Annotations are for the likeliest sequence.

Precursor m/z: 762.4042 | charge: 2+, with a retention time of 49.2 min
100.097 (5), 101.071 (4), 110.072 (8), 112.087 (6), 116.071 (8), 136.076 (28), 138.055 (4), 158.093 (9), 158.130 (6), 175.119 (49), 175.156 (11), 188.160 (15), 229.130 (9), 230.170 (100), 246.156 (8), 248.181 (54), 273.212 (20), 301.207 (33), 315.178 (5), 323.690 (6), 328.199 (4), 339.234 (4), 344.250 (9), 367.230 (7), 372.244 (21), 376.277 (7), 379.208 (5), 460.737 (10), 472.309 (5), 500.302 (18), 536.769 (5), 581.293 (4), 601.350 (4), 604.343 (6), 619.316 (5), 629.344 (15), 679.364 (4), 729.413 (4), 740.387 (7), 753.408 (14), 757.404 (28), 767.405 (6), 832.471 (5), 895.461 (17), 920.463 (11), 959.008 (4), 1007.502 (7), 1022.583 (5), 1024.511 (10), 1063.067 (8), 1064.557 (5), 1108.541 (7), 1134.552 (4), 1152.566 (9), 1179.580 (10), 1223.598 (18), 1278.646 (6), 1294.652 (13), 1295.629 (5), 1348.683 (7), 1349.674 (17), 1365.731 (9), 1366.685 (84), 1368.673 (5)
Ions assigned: y1+ +R = 175.12 | y2+ +A = 246.16 | y6+ = 604.34 | y7+ +Y = 767.41 | y8+ +Q = 895.46 | y9+ +E = 1024.51 | y10+ +Q = 1152.57 | y11+ +A = 1223.60 | b1+ +[TMT6plex]-A = 301.21 | b2+ +A = 372.24 | b3+ +Q = 500.30 | b4+ +E = 629.34 | b5+ +Q = 757.40 | b6+ +Y = 920.46 | b7+ +S = 1007.50 | b8+ +T = 1108.54 | b9+ +A = 1179.58 | b10+ +V = 1278.65 | b11+ +A = 1349.67 | y1-NH3+ = 158.09 | y2-NH3+ = 229.13 | y3-NH3+ = 328.20 | y10-H2O+ = 1134.55 | a1+ = 273.21 | a2+ = 344.25 | a3+ = 472.31 | a4+ = 601.35 | a5+ = 729.41 | precursor-H2O++ = 753.41 | immonium Q = 101.07 | immonium R-NH3 = 112.09 | immonium Y = 136.08 | intact tag = 230.17
Rank 1: [TMT6plex]-AAQEQYSTAVAR
P(correct): 99%
Modifications: a TMT 6/10/11-plex tag on the N-terminus
Precursor error: -0.3 ppm
Backbone bonds with an ion: 11 of 11
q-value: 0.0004
Source protein: Inter-alpha-trypsin inhibitor heavy chain 4 (ITIH4, A0ABI7XZM6)
Location: 155-166
Species: Felis catus
Specificity: one end was not made by the enzyme
Residues the ladder does not order: none

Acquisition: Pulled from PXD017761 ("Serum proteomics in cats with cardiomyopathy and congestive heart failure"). Sampled organism(s): Felis catus. Sample conditions: material: serum. Protein digestion was performed with trypsin. Source instrument: Q Exactive.